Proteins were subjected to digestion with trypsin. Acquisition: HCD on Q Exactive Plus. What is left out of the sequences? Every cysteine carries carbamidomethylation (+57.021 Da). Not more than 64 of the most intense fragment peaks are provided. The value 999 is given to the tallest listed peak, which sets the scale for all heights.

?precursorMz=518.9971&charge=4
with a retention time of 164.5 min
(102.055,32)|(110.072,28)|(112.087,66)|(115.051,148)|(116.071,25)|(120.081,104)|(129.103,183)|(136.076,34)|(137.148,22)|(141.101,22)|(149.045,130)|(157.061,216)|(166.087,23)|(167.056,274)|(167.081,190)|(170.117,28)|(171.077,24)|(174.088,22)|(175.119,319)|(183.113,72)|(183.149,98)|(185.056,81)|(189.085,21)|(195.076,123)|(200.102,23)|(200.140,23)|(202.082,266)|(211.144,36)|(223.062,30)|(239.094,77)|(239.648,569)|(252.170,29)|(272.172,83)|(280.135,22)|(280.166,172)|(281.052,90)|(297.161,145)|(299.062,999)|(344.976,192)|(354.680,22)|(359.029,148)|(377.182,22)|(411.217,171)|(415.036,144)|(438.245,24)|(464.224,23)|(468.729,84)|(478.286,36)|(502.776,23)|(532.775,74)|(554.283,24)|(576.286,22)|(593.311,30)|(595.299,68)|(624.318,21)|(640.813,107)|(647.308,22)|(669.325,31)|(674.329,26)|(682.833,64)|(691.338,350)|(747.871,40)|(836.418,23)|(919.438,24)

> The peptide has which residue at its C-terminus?
Arginine (R)

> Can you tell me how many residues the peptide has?
A total of 17 residues.

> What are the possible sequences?
SNIS[Phospho]PLTSEKDLDDFRR
Probability correct: 99%

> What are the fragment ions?
239.648 [y3 2+] | 691.338 [y11 2+] | 175.119 [y1] | 202.082 [b2] | 411.217 [y6 2+] | 297.161 [y4 2+] | 640.813 [y10 2+] | 120.081 [imm(F)] | 468.729 [y7 2+] | 185.056 [b2-NH3] | 532.775 [y8 2+] | 112.087 [imm(R-NH3)] | 682.833 [y11-NH3 2+] | 747.871 [y12 2+] | 478.286 [y3] | 102.055 [imm(E)] | 593.311 [y4] | 919.438 [y7-NH3] | 174.088 [a2] | 576.286 [y4-NH3] | 354.680 [y5 2+]

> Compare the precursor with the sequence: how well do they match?
The theoretical value, m/z 518.9967, yields a relative error of +0.8 ppm.